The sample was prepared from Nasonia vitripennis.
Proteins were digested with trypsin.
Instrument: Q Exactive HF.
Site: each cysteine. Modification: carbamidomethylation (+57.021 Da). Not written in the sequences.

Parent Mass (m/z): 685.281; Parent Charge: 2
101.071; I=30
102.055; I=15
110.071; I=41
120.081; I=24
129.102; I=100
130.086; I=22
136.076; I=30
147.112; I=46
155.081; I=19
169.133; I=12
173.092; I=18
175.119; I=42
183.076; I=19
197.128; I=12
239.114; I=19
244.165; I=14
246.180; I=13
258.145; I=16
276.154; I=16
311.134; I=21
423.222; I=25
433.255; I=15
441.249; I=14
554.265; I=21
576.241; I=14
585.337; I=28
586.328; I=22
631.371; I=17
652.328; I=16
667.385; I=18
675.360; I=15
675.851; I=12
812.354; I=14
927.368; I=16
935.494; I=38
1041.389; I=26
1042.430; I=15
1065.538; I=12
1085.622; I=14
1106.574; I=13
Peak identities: 147.112: y1, 276.154: y2, 423.222: y3, 554.265: y4, 812.354: y6, 927.368: y7, 129.102: y1-18, 130.086: y1-17, 258.145: y2-18, 576.241: y9-18^2+, 183.076: b2-18, 311.134: b3-18, 102.055: a1, 173.092: a2, 101.071: Q immonium, 120.081: F immonium
Proposed peptides:
* EAQNDEEMFEK [near certain, 99%]
Theoretical neutral mass: 1368.5504 Da
Intensity explained: 47%
Backbone bonds with an ion: 6 of 10
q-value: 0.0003
Taxon: Nasonia vitripennis
Observed mass: 1368.547 Da
Residues the ladder does not order: E1-N4